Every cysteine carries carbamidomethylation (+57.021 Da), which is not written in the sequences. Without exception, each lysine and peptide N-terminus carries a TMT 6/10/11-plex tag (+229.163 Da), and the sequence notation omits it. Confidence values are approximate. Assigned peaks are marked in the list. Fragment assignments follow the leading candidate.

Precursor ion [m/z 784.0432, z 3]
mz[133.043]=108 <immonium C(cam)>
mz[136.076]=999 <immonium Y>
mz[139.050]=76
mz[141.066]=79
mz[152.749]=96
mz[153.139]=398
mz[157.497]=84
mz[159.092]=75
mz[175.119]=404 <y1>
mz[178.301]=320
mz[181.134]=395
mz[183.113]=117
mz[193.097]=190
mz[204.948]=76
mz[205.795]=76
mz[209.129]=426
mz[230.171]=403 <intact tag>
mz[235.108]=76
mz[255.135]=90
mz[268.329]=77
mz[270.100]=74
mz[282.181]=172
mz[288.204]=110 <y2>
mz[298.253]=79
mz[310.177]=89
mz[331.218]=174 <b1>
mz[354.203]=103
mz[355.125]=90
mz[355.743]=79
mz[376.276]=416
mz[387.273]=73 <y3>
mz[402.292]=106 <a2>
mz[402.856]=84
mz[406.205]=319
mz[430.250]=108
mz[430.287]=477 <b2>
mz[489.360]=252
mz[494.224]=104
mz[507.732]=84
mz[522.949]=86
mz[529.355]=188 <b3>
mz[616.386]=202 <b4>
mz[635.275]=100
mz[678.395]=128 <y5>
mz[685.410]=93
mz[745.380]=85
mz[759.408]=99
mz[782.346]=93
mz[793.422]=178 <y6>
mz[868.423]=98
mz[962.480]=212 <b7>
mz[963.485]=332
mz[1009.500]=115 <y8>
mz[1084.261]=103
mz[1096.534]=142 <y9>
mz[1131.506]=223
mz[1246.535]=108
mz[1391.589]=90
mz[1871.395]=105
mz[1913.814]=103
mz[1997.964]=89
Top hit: TVVSCEGYESSEDQYVLR
Confidence: firm
Mods: only the fixed ones | Formula: C97[13C]4H157N24[15N]O37S | Calculated monoisotopic mass: 2349.0997 Da | Intensity explained: 38% | Bond coverage: 12 of 17 | Source protein: Store-operated calcium entry-associated regulatory factor (Saraf, Q8R3Q0) | Protein positions: 111-128 | Taxon: Mus musculus | Measured neutral mass: 2349.108 Da | Order not fixed by the main ion series: C5-G7, Y8-E9, S11-E12, Q14-Y15

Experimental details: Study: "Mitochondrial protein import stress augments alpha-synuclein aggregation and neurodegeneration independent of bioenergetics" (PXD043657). This sample is of Mus musculus origin. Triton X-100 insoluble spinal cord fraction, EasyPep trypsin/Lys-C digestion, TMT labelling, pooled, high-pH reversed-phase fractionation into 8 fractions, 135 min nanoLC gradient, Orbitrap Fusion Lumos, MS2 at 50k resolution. The sample: material: spinal cord, Triton X-100 insoluble fraction; extract: 0.5% Triton X-100 insoluble fraction. Digestion enzyme: trypsin. Tandem mass spectra were obtained on Orbitrap Fusion Lumos.